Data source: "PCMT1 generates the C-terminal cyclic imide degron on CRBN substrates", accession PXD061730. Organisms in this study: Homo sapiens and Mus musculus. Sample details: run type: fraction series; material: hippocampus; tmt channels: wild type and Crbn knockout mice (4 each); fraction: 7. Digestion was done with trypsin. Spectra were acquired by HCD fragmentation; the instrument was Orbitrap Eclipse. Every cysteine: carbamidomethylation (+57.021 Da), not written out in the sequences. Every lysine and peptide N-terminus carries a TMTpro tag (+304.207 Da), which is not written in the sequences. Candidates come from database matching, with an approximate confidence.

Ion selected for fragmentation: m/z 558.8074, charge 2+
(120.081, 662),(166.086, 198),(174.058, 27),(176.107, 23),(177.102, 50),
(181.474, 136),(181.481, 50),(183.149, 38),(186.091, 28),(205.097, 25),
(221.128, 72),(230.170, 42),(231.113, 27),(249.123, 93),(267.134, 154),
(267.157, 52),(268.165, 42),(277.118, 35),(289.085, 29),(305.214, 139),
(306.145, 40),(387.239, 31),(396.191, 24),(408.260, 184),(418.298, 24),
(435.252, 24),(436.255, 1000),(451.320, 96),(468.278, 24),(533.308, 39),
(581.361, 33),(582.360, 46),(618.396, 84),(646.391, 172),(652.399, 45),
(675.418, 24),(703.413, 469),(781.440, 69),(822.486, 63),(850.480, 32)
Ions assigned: 166.09 y1 | 267.13 y2 | 436.26 b1 | 533.31 b2 | 646.39 b3 | 703.41 b4 | 850.48 b5 | 249.12 y2-H2O | 396.19 y3-H2O | 408.26 a1 | 618.40 a3 | 675.42 a4 | 822.49 a5 | 177.10 internal GF-CO | 205.10 internal GF | 268.17 internal PLG | 306.15 internal GFT | 120.08 Imm-F | 305.21 cleaved tag
Candidate: MPLGFTF
How sure: 99%
Elemental formula: C48[13C]7H82N8[15N]2O12S | Calculated mass: 1115.6010 Da | Mass error: -0.7 ppm | Intensity explained: 79% | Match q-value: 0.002 | Measured neutral mass: 1115.600 Da | Residues whose order the peaks leave open: none